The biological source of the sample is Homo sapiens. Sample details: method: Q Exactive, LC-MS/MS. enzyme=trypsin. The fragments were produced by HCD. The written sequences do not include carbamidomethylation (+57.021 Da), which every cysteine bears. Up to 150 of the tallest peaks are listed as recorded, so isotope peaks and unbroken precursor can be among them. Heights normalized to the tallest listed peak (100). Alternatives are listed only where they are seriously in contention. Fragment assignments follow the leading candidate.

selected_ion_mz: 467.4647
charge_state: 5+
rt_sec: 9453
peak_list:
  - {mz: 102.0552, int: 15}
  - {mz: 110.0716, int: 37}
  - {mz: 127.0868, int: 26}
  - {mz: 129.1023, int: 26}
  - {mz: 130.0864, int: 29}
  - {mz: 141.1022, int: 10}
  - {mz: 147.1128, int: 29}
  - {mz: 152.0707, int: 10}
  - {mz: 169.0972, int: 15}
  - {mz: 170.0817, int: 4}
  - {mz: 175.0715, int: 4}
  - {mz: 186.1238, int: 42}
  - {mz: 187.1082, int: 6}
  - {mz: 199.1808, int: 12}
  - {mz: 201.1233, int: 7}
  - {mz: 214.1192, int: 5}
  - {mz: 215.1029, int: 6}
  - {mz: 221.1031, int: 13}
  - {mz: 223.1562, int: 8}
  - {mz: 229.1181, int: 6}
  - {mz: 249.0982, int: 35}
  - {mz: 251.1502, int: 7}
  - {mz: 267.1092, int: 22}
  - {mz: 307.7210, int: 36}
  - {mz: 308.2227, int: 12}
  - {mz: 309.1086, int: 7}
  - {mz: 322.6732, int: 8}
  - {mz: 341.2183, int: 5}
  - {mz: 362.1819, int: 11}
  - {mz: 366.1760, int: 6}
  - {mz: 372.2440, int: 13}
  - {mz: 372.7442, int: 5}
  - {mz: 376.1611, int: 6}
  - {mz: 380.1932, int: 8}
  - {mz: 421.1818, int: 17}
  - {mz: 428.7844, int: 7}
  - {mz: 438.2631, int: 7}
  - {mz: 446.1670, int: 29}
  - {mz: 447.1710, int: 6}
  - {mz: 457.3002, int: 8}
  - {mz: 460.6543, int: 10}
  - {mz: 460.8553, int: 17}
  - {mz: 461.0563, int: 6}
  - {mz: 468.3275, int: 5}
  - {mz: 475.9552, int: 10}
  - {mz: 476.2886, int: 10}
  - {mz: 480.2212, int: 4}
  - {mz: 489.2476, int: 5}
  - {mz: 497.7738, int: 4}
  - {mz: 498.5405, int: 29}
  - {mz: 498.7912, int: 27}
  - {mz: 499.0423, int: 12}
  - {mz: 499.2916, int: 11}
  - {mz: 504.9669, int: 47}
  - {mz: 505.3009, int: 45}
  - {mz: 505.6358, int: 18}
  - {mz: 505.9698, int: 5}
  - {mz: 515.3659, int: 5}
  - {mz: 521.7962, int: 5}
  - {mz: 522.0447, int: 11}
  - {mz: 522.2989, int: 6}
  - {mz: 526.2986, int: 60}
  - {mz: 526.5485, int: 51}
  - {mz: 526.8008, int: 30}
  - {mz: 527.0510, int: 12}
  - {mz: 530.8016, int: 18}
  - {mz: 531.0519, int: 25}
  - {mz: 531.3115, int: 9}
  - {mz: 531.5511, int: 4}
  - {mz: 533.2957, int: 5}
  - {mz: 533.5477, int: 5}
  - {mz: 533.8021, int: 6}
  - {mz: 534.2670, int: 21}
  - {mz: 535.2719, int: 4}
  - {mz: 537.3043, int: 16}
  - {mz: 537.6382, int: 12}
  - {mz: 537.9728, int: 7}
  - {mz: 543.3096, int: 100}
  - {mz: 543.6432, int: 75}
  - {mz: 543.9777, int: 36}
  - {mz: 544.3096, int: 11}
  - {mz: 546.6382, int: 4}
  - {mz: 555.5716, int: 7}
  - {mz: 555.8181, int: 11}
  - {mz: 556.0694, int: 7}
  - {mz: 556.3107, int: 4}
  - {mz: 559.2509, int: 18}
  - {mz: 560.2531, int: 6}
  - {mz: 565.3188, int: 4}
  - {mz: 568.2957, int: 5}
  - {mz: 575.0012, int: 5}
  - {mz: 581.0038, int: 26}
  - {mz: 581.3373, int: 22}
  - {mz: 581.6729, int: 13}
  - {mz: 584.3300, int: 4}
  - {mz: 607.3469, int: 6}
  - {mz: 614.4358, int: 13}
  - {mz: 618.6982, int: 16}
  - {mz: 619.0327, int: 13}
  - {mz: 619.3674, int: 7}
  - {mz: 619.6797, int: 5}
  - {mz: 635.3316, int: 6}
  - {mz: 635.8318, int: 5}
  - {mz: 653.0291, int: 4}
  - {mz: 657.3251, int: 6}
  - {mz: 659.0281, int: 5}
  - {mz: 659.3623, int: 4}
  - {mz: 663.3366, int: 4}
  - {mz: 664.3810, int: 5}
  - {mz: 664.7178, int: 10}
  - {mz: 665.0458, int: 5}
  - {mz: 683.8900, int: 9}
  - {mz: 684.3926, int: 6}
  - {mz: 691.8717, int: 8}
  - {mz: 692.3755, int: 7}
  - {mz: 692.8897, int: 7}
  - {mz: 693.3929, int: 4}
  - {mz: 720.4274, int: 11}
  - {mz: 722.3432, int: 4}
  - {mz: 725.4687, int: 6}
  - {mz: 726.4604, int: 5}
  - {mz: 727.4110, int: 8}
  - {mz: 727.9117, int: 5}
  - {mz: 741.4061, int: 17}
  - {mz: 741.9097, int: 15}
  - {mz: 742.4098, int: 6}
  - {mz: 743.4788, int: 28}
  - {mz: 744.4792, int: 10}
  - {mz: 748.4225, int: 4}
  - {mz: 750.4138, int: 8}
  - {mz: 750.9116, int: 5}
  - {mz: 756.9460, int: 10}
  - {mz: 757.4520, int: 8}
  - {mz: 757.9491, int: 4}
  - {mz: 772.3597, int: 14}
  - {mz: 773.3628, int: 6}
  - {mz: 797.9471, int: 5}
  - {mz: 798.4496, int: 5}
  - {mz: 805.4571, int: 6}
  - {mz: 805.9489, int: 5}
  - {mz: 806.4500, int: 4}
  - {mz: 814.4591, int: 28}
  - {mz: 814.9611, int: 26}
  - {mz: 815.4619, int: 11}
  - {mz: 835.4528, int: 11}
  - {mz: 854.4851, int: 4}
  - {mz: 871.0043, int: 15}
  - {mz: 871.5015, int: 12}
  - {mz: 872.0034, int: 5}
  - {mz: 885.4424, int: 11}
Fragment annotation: 147.1128: y1 +K, 515.3659: y4 +RLV, 614.4358: y5 +V, 307.7210: y5(2+), 743.4788: y6 +E, 372.2440: y6(2+), 428.7844: y7(2+) +I, 457.3002: y8(2+) +G, 438.2631: y11(3+) +RNE, 475.9552: y12(3+) +L, 756.9460: y13(2+) +S, 504.9669: y13(3+), 814.4591: y14(2+) +D, 543.3096: y14(3+), 871.0043: y15(2+) +I, 581.0038: y15(3+), 618.6982: y16(3+) +I, 664.3810: y17(3+) +H, 214.1192: b2 +NV, 480.2212: b4 +EH, 129.1023: y1-H2O, 130.0864: y1-NH3, 725.4687: y6-H2O, 805.4571: y14-H2O(2+), 805.9489: y14-NH3(2+), 186.1238: a2, 362.1819: int. EHI-H2O, 366.1760: int. VEH, 380.1932: int. EHI, 468.3275: int. VRLV, 102.0552: imm. E, 110.0716: imm. H, 308.2227: y5(2+) M+1, 372.7442: y6(2+) M+1, 476.2886: y12(3+) M+1, 505.3009: y13(3+) M+1, 505.6358: y13(3+) M+2, 505.9698: y13(3+) M+3, 543.6432: y14(3+) M+1, 543.9777: y14(3+) M+2, 544.3096: y14(3+) M+3, 581.3373: y15(3+) M+1, 581.6729: y15(3+) M+2, 619.0327: y16(3+) M+1, 619.3674: y16(3+) M+2, 664.7178: y17(3+) M+1, 744.4792: y6 M+1, 757.4520: y13(2+) M+1, 757.9491: y13(2+) M+2, 806.4500: y14-NH3(2+) M+1, 814.9611: y14(2+) M+1, 815.4619: y14(2+) M+2, 871.5015: y15(2+) M+1, 872.0034: y15(2+) M+2
Sequence: NVEHIIDSLRNEGIEVRLVK [0.99]
Modifications: none; Calculated monoisotopic mass: 2332.2863 Da; Error: +0.4 ppm; Bonds covered: 14 of 19; Organism: Homo sapiens; Precursor neutral mass: 2332.287 Da